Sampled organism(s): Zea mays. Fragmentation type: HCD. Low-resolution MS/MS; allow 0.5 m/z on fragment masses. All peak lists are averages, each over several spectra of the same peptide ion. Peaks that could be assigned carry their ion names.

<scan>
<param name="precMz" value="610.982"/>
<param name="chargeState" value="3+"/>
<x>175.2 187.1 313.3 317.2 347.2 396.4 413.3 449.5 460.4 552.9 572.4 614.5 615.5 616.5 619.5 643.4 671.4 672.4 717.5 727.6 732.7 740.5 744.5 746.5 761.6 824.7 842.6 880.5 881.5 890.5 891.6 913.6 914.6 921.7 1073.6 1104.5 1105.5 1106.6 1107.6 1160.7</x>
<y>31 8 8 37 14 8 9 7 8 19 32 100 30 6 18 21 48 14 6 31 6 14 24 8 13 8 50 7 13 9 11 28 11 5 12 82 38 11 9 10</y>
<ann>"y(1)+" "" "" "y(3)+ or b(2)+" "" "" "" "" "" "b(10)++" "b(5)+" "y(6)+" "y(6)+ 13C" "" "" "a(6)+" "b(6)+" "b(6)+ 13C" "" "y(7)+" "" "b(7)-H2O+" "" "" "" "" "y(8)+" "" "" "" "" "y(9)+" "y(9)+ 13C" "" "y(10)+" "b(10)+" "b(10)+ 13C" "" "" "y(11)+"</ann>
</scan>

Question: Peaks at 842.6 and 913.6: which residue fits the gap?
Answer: Here the gap is 71.0, a match for alanine (A) with its residue mass of 71.0.

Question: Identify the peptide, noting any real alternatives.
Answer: RC[Carbamidomethyl]PGTVSC[Carbamidomethyl]ADILAIAAR (0.99)

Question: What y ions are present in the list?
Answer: y1, y6, y7, y8, y9, y10 and y11.